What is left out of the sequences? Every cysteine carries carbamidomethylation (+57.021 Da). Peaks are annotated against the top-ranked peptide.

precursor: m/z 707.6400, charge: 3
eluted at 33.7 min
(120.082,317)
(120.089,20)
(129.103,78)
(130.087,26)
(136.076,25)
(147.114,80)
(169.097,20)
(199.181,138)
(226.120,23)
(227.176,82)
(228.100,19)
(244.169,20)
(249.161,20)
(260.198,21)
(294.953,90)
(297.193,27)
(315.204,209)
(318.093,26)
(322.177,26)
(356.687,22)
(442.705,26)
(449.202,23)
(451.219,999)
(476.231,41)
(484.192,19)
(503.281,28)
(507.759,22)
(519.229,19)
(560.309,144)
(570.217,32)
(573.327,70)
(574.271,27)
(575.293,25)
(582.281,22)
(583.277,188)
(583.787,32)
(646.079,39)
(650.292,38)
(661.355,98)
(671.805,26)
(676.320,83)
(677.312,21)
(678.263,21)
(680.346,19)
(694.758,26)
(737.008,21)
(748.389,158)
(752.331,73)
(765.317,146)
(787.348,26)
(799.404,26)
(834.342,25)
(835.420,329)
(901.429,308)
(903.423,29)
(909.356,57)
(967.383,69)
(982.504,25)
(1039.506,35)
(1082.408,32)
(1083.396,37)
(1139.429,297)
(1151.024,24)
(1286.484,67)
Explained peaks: {"147.114": "y1 +K", "315.204": "y3 +PA", "503.281": "y5 +ST", "560.309": "y6 +G", "661.355": "y7 +T", "748.389": "y8 +S", "835.420": "y9 +S", "1039.506": "y11 +GF", "909.356": "y19++", "476.231": "b4", "650.292": "b6 +SS", "765.317": "b7 +D", "967.383": "b9 +SD", "484.192": "b9++", "1082.408": "b10 +N(+0.98)", "1139.429": "b11 +G", "570.217": "b11++", "1286.484": "b12 +F", "129.103": "y1-H2O", "130.087": "y1-NH3", "297.193": "y3-H2O", "322.177": "y7-H2O++", "834.342": "b8-H2O", "678.263": "b13-H2O++", "169.097": "internal PA", "318.093": "internal DSD", "120.082": "immonium F"}
Best candidate: RFGDSSDSDN(+0.98)GFSSTGSTPAK
How sure: very strong, 99%
Next best: n/a
PTMs: deamidation on N10 | Calculated mass: 2119.8930 Da | Explained intensity: 47% | Cleavages seen: 14 of 20 | Source protein: m7GpppN-mRNA hydrolase (DCP2, Q8IU60) | Organism: Homo sapiens | Measured neutral mass: 2119.898 Da | Stretches of unproven order: R1-F2, G3-D4, S8-D9, S17-T18, P19-A20

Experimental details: Material from Homo sapiens was analysed. Protein cleavage by trypsin. Fragmented by HCD.